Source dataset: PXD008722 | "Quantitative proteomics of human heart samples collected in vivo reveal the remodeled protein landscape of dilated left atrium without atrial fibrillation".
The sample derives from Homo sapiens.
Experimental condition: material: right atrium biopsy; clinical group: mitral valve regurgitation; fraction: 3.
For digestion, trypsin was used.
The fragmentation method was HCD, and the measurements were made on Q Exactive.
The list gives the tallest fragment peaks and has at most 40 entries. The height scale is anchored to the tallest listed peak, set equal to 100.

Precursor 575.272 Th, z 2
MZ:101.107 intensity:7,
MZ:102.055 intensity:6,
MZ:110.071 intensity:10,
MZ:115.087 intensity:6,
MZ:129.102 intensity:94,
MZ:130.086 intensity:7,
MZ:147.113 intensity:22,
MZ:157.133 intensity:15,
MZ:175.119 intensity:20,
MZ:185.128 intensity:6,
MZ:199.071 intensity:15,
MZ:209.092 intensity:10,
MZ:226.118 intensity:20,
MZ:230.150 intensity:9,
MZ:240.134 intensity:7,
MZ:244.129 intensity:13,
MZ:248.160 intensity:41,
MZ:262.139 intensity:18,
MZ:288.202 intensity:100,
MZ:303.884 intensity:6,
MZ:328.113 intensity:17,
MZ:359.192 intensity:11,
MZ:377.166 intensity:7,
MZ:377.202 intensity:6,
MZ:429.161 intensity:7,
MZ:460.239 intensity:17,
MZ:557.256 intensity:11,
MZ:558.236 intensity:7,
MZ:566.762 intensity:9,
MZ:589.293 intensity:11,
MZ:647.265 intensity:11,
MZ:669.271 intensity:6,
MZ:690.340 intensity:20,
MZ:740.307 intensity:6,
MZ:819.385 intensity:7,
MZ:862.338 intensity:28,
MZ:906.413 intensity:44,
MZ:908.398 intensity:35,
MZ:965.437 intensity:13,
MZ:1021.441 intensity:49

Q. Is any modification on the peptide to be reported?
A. Yes, deamidation on N8.

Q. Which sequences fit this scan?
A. KDSETGEN(deam)IR
Match confidence: confident

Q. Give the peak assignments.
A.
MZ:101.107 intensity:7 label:a(1),
MZ:102.055 intensity:6 label:imm. E,
MZ:110.071 intensity:10 label:unknown,
MZ:115.087 intensity:6 label:unknown,
MZ:129.102 intensity:94 label:unknown,
MZ:130.086 intensity:7 label:unknown,
MZ:147.113 intensity:22 label:unknown,
MZ:157.133 intensity:15 label:unknown,
MZ:175.119 intensity:20 label:y(1),
MZ:185.128 intensity:6 label:unknown,
MZ:199.071 intensity:15 label:unknown,
MZ:209.092 intensity:10 label:unknown,
MZ:226.118 intensity:20 label:b(2)-18,
MZ:230.150 intensity:9 label:unknown,
MZ:240.134 intensity:7 label:unknown,
MZ:244.129 intensity:13 label:b(2),
MZ:248.160 intensity:41 label:unknown,
MZ:262.139 intensity:18 label:unknown,
MZ:288.202 intensity:100 label:y(2),
MZ:303.884 intensity:6 label:unknown,
MZ:328.113 intensity:17 label:unknown,
MZ:359.192 intensity:11 label:unknown,
MZ:377.166 intensity:7 label:unknown,
MZ:377.202 intensity:6 label:unknown,
MZ:429.161 intensity:7 label:unknown,
MZ:460.239 intensity:17 label:unknown,
MZ:557.256 intensity:11 label:unknown,
MZ:558.236 intensity:7 label:unknown,
MZ:566.762 intensity:9 label:p-17(2+),
MZ:589.293 intensity:11 label:y(5),
MZ:647.265 intensity:11 label:unknown,
MZ:669.271 intensity:6 label:unknown,
MZ:690.340 intensity:20 label:y(6),
MZ:740.307 intensity:6 label:unknown,
MZ:819.385 intensity:7 label:y(7),
MZ:862.338 intensity:28 label:b(8),
MZ:906.413 intensity:44 label:y(8),
MZ:908.398 intensity:35 label:unknown,
MZ:965.437 intensity:13 label:unknown,
MZ:1021.441 intensity:49 label:y(9)

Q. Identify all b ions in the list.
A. b2 and b8.

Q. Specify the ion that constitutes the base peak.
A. The signal at m/z 288.202 corresponds to y(2), namely the last 2 residues (IR), charge 1+.

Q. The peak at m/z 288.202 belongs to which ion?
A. That's y(2) at m/z 288.202, in other words the last 2 residues (IR), charge 1+.